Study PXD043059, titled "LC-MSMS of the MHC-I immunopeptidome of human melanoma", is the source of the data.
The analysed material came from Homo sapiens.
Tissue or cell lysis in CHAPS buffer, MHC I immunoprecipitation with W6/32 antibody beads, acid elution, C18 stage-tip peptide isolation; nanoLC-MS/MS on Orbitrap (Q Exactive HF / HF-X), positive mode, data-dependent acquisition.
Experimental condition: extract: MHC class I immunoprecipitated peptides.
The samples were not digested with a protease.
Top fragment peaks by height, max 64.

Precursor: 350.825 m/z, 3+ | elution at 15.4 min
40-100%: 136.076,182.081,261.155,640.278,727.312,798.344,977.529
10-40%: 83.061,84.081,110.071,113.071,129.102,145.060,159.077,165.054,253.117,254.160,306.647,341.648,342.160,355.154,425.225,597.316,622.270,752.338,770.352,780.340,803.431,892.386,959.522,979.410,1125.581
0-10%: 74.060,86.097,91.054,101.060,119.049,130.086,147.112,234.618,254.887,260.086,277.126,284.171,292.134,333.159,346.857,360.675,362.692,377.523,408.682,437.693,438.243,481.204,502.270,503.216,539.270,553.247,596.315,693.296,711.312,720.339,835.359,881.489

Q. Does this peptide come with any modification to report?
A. The answer is no.

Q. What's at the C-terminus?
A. Tyrosine, symbol Y.

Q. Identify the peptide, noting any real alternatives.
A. ASGDSRHSAY, very strong, 99%

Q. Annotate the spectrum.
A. 110.071 -> imm(H); 136.076 -> imm(Y); 159.077 -> b2; 182.081 -> y1; 253.117 -> y2; 260.086 -> SGD internal; 360.675 -> y6(2+); 437.693 -> y8-H2O(2+); 481.204 -> y9-H2O(2+); 693.296 -> b7-H2O; 711.312 -> b7; 720.339 -> y6; 770.352 -> a8; 780.340 -> b8-H2O; 798.344 -> b8; 835.359 -> y7; 892.386 -> y8; 979.410 -> y9

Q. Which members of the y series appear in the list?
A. y1, y2, y6, y7, y8 and y9.